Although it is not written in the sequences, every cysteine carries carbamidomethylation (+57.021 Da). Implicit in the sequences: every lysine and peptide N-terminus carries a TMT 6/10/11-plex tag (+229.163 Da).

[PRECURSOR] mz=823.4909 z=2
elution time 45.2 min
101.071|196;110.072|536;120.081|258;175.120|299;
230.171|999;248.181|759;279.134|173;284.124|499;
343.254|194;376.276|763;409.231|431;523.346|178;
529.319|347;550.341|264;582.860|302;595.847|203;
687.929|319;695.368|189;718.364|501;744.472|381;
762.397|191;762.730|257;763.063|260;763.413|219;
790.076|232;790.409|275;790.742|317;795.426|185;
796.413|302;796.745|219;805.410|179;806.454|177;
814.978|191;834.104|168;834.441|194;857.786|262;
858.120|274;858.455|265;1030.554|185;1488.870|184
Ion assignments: imm. H (110.07); cleaved tag (230.17); b1 (343.25); y1 (376.28); b3 (529.32); b5 (763.41); prec-17^2 (814.98)
Peptide call: LADYAHSLGLK, 45%

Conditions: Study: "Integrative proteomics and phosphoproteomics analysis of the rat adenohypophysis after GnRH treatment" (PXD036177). Species of origin: Rattus norvegicus. Experimental condition: material: adenohypophysis; multiplexed conditions: negative control and GnRH (gonadorelin) treated. Protease: trypsin. MS/MS on Q Exactive HF, fragmentation by HCD.